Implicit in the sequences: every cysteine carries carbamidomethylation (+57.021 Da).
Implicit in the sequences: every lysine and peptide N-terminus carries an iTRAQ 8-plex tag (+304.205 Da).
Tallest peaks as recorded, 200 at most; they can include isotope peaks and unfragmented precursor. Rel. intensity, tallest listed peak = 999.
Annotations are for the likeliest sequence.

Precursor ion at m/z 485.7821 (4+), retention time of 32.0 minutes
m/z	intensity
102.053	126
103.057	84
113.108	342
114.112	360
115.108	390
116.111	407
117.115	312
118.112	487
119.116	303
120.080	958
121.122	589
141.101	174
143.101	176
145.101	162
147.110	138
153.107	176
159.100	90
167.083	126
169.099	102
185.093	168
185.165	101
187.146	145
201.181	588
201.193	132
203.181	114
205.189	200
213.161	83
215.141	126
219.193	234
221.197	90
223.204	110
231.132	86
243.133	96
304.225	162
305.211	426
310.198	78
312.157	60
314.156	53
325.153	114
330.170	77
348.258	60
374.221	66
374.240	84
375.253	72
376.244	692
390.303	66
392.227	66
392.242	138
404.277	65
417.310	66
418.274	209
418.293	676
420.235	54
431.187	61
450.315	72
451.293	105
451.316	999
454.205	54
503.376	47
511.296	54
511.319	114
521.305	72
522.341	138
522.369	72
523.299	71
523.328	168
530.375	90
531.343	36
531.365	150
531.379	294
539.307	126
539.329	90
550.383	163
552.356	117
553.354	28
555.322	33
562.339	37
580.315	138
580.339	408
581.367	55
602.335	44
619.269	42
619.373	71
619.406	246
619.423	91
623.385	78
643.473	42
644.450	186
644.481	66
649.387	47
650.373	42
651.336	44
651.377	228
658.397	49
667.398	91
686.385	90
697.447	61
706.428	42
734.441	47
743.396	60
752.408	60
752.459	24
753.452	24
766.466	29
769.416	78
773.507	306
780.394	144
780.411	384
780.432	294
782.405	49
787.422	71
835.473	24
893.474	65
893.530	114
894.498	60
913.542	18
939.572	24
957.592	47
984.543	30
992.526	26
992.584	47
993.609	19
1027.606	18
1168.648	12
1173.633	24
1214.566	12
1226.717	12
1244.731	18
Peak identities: imm(E) = 102.053, reporter ion = 113.108, reporter ion = 114.112, reporter ion = 115.108, reporter ion = 116.111, reporter ion = 117.115, reporter ion = 118.112, reporter ion = 119.116, reporter ion = 121.122, tag ion = 305.211, a1+ = 348.258, b1+ = 376.244, y1+ = 451.316, b2+ = 523.328, b3-H2O+ = 562.339, b3+ = 580.339, y3+ = 619.406, a4+ = 623.385, b4+ = 651.377, y4+ = 734.441, b5+ = 780.411, y5+ = 835.473, b7+ = 992.584
Assignment: AFGAELVLTDPAK
Posterior probability: 0.99
PTMs: only the fixed ones; Elemental formula: C75[13C]14H146N20[15N]2O25; Intensity explained: 39%; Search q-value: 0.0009; Observed mass: 1939.099 Da; Residues the ladder does not order: L6-V7, P11-A12

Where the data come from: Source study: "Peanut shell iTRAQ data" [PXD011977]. This sample is of Arachis hypogaea origin. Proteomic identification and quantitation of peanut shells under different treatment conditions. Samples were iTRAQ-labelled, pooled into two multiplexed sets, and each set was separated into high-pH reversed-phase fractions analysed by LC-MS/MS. Proteins were cut into peptides with trypsin. These spectra were measured on TripleTOF 5600.